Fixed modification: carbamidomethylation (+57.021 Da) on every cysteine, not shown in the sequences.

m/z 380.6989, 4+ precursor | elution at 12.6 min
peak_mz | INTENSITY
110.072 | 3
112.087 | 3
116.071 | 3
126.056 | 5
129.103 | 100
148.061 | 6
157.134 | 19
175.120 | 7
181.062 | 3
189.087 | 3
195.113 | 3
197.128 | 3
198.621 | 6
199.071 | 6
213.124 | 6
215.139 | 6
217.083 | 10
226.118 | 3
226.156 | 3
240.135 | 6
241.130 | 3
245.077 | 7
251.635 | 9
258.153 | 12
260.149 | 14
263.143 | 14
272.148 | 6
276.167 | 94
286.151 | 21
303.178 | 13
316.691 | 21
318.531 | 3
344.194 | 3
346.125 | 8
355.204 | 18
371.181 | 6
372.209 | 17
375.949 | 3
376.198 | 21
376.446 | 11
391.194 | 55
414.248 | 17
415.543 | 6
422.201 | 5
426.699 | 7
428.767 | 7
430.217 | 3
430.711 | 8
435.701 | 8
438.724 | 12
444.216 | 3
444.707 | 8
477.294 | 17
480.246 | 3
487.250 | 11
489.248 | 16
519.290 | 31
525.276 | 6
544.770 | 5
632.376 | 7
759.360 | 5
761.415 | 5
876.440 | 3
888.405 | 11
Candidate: REKQ(deam)TDEIKDTR
Posterior probability: 0.99
Modifications: deamidation on Q4 | Formula: C61H106N20O25 | Calculated mass: 1518.7638 Da | Share of listed intensity explained: 65% | Backbone bonds with an ion: 10 of 11 | Protein: Alpha-S1-casein (CSN1S1, P47710) | Position in protein: 57-68 | Measured neutral mass: 1518.766 Da
Interpreted peaks: 112.087 imm. R-NH3 | 175.120 y1 | 189.087 int(TD-CO) | 198.621 b3-H2O++ | 199.071 int(TD-H2O) | 217.083 int(TD) | 245.077 int(DE) | 251.635 y4-NH3++ | 258.153 a2 | 260.149 y4++ | 263.143 b4-H2O++ | 272.148 b4++ | 276.167 y2 | 286.151 b2 | 316.691 y5++ | 346.125 int(Q(deam)TD) | 371.181 b6-H2O++ | 372.209 y6-H2O++ | 376.198 precursor-H2O++++ | 376.446 precursor-NH3++++ | 391.194 y3 | 414.248 b3 | 415.543 b10+++ | 430.217 y7-NH3++ | 435.701 b7-H2O++ | 438.724 y7++ | 444.707 b7++ | 480.246 y8-H2O++ | 489.248 y8++ | 519.290 y4 | 525.276 b4-H2O | 544.770 y9-H2O++ | 632.376 y5 | 759.360 b6 | 761.415 y6 | 876.440 y7 | 888.405 b7

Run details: Source organism: Homo sapiens. Conditions of this sample: material: breast milk. Acquired with HCD fragmentation.